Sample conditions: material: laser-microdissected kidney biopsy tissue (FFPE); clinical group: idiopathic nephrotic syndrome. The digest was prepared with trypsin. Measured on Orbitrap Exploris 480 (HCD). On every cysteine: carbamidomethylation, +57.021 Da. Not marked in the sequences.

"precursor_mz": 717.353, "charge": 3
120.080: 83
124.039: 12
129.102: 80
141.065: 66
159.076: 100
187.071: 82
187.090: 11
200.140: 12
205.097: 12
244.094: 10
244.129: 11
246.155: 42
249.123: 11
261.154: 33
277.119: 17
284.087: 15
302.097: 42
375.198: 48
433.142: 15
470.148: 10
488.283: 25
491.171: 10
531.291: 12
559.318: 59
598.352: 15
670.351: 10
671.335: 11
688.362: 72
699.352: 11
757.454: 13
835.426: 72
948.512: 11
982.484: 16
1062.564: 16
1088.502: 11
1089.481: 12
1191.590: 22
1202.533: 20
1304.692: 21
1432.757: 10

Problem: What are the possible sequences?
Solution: GEDGEMVKLENLFEALNNK, secure, 99%

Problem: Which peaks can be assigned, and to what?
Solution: [(120.08, "imm. F"), (129.10, "y1-H2O"), (159.08, "a2"), (187.07, "b2"), (244.09, "int. EN"), (244.13, "y2-NH3"), (249.12, "int. FE-CO"), (261.15, "y2"), (277.12, "int. FE"), (284.09, "b3-H2O"), (302.10, "b3"), (375.20, "y3"), (470.15, "b5-H2O"), (488.28, "y4"), (559.32, "y5"), (670.35, "y6-H2O"), (671.34, "y6-NH3"), (688.36, "y6"), (835.43, "y7"), (948.51, "y8"), (982.48, "y17++"), (1062.56, "y9"), (1088.50, "b10"), (1191.59, "y10"), (1202.53, "b11"), (1304.69, "y11"), (1432.76, "y12")]

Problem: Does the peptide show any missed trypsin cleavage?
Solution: Missed cleavage count: 1; located after K8.

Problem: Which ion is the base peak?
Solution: That's a2 at m/z 159.076, in other words the first 2 residues (GE), charge 1+, minus CO.

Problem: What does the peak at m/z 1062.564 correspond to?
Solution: The ion y9 accounts for m/z 1062.564: the last 9 residues (NLFEALNNK), charge 1+.